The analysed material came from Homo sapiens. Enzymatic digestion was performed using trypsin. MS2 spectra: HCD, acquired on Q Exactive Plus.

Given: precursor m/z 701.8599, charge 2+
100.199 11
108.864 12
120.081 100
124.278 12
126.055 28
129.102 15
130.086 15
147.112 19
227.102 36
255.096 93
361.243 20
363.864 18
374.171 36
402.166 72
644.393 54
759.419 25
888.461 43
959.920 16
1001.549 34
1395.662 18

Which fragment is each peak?
120.081: imm F
126.055: b1
129.102: y1-H2O
130.086: y1-NH3
147.112: y1
227.102: a2
255.096: b2
361.243: y3
374.171: a3
402.166: b3
644.393: y6
759.419: y7
888.461: y8
1001.549: y9

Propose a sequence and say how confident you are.
[+27.9949]-PEFLEDPSVLTK (highly likely)

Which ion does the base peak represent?
m/z 120.081 corresponds to imm F, i.e. the immonium ion of phenylalanine.

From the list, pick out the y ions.
y1, y3, y6, y7, y8 and y9.

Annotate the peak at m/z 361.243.
The identity of the m/z 361.243 peak is y3: the last 3 residues (LTK), charge 1+.